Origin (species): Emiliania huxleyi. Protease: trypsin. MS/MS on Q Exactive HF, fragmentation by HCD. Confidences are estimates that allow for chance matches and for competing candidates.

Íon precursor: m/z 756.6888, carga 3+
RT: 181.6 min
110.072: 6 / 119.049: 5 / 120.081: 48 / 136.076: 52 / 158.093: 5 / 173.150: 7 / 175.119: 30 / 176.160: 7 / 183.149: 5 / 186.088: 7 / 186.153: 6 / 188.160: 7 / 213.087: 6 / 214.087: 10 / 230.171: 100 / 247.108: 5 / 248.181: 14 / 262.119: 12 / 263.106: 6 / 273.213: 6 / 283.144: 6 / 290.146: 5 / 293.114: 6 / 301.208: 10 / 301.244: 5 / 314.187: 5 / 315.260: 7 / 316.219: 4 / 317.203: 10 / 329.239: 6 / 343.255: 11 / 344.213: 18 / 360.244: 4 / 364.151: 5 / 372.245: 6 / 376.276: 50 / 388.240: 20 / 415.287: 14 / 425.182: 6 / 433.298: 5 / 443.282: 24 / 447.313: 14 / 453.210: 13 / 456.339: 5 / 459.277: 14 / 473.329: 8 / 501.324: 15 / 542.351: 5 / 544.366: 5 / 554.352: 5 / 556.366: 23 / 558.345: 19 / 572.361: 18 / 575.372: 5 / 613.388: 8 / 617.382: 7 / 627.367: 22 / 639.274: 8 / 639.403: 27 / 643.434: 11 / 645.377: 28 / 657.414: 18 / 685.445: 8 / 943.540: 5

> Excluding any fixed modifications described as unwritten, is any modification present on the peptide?
Yes, record a TMT 6/10/11-plex tag on the N-terminus and oxidation on M11.

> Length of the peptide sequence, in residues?
18 residues in total.

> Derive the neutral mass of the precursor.
It comes to 2267.045 Da, via (m/z − 1.00728) × 3.

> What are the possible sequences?
(tmt)-SAIGSLGQYFM(ox)NDADYDR (0.99)

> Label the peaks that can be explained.
imm. F 120.081; imm. Y 136.076; y1-NH3 158.093; y1 175.119; cleaved tag 230.171; y2 290.146; b1 317.203; a2 360.244; b2 388.240; y3 453.210; a3 473.329; b3 501.324; b4 558.345; a5 617.382; b5-H2O 627.367; y5 639.274; b5 645.377; b8 943.540

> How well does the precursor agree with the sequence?
The theoretical value, m/z 756.6862, yields a relative error of +3.4 ppm.